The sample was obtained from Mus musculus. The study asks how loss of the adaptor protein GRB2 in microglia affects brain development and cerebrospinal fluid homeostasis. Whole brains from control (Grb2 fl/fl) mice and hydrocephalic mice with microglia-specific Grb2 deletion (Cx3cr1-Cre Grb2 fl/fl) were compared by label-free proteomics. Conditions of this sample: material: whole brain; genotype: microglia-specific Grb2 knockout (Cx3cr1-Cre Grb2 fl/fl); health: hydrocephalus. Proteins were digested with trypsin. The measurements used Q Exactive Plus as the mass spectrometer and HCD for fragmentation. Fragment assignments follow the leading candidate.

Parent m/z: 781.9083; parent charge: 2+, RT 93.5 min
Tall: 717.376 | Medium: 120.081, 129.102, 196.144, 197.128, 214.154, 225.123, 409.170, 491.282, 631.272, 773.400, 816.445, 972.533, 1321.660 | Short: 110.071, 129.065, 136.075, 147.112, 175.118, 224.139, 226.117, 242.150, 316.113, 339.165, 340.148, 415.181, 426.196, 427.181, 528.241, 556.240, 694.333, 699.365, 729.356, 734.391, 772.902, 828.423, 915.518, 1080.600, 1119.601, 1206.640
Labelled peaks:
147.112,y_1
491.282,y_5
717.376,y_7
816.445,y_8
915.518,y_9
972.533,y_10
1119.601,y_11
1206.640,y_12
1321.660,y_13
242.150,b_2
129.102,y_1-H2O
699.365,y_7-H2O
224.139,b_2-H2O
225.123,b_2-NH3
339.165,b_3-H2O
340.148,b_3-NH3
426.196,b_4-H2O
427.181,b_4-NH3
631.272,b_6-NH3
729.356,b_7-H2O
828.423,b_8-H2O
214.154,a_2
772.902,precursor-H2O++
197.128,internal VP
120.081,F immonium
773.400,precursor-H2O++ isotope
Candidates:
#1 QIDSFGVVPESGSLK [high]
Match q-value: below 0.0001 | From protein: Rab11 family-interacting protein 2 (Rab11fip2, G3XA57) | Protein positions: 255-269 | Organism: Mus musculus | Precursor neutral mass: 1561.802 Da | Order not shown by the fragments: Q1-I2, P9-E10, S11-L14